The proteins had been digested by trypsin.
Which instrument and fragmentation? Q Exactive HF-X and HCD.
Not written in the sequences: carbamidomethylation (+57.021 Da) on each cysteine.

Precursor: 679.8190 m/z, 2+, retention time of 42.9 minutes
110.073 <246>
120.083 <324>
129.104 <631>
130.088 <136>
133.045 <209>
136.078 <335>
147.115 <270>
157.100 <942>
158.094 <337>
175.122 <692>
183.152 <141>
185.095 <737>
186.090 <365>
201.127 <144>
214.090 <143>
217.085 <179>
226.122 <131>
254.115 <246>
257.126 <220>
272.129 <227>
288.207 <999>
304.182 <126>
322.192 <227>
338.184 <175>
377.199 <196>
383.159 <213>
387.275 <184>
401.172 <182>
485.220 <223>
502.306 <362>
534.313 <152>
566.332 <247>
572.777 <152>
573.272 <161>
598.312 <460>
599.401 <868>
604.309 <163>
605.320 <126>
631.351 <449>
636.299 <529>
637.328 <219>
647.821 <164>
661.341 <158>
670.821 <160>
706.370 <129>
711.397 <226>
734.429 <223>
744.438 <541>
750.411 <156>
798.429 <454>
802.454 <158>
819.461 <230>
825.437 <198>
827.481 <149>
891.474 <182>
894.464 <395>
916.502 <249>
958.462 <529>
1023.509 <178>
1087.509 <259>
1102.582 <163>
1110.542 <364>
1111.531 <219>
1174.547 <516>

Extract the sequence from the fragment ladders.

In neutral form, the 2+ precursor at m/z 679.8190 has a mass of 1357.623 Da.

From the C-terminus, the y series, with water plus one proton (19.018) as its origin:
y1 175.122: +156.104 = R
y2 338.184: +163.062 = Y
y3 485.220: +147.036 = M(+15.99)
y4 598.312: +113.092 = L/I
y5 711.397: +113.085 = L/I
y6 798.429: +87.032 = S
y7 958.462: +160.033 = C(+57.02)
y8 1087.509: +129.047 = E
y9 1174.547: +87.038 = S
Remaining mass between the last y ion and MH+: 184.08 = tentatively P + S, order unknown

b series (read from the N-terminus; start 1.007, a proton):
b2 185.095: +184.088 = tentatively P + S, order unknown
b3 272.129: +87.034 = S
b4 401.172: +129.043 = E

Combined: [184.088 Da]SECSLLM[+15.9949]YR. These steps give only the mass of each gap. Each L may be isoleucine.

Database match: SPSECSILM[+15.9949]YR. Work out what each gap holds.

SP weighs 184.085, for the gap of 184.088.
The whole peptide comes to 1357.601 Da, against 1357.623 measured.

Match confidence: 99%
Peaks accounted for: C(cam) immonium (133.045); Y immonium (136.078); a2 (157.100); y1-NH3 (158.094); y1 (175.122); b2 (185.095); b3-H2O (254.115); b3 (272.129); y2 (338.184); b4-H2O (383.159); b4 (401.172); y3 (485.220); y4-CH4SO (534.313); y4 (598.312); y10(2+) (636.299); p-CH4SO(2+) (647.821); p-H2O(2+) (670.821); y5 (711.397); y6-CH4SO (734.429); y6 (798.429); y7-CH4SO (894.464); y7 (958.462); y8-CH4SO (1023.509); y8 (1087.509); y9-CH4SO (1110.542); y9 (1174.547)
Probable second peptide in the scan: KADLNTSNDNAM[+15.9949]LEDVIR (3+), giving y2 (288.207); y3 (387.275); y4 (502.306); y5 (631.351); y6 (744.438); y7 (891.474)